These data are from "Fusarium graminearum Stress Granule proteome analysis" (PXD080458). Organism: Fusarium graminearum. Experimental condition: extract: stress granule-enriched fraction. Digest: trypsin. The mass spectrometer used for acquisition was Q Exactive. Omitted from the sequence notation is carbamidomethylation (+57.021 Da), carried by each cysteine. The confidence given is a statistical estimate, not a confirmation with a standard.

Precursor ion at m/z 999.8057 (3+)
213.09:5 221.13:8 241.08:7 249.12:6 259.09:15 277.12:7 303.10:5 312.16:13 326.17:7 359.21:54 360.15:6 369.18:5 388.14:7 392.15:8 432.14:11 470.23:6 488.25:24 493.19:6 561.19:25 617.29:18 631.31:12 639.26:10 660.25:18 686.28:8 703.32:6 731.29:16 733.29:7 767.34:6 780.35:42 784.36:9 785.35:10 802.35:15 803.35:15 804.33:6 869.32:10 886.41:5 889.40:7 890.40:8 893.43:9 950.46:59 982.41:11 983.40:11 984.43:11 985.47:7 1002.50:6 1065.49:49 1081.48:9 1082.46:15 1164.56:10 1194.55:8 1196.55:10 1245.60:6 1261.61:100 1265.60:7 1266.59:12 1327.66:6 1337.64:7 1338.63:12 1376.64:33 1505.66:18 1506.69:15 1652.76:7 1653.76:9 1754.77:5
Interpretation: GSGASNSAAVSILETFEDPVDGLYEEPSR, probability 99%
Monoisotopic mass: 2996.3887 Da; Intensity explained: 65%; Cleavages seen: 15 of 28; Species: Gibberella zeae; Observed mass: 2996.395 Da; Residues whose order the peaks leave open: G1-S5, N6-S11, L13-T15, P27-R29
Assignments: 1261.61 y11, 950.46 y8, 359.21 y3, 1065.49 y9, 780.35 y6, 1376.64 y12, 488.25 y4, 1505.66 y13, 617.29 y5, 259.09 int EE, 312.16 int DPV, 631.31 y11²⁺, 1164.56 y10, 785.35 b10-NH3, 893.43 y7, 784.36 b10-H2O, 1653.76 y14+i, 686.28 b9-NH3, 221.13 int TF-CO, 392.15 int FED, 1652.76 y14, 241.08 int EE-H2O, 889.40 b11, 277.12 int FE, 985.47 b12-NH3, 249.12 int TF, 360.15 b5, 493.19 int TFED, 1327.66 b15-H2O, 1002.50 b12, 470.23 y4-H2O, 213.09 int DP, 369.18 int PVDG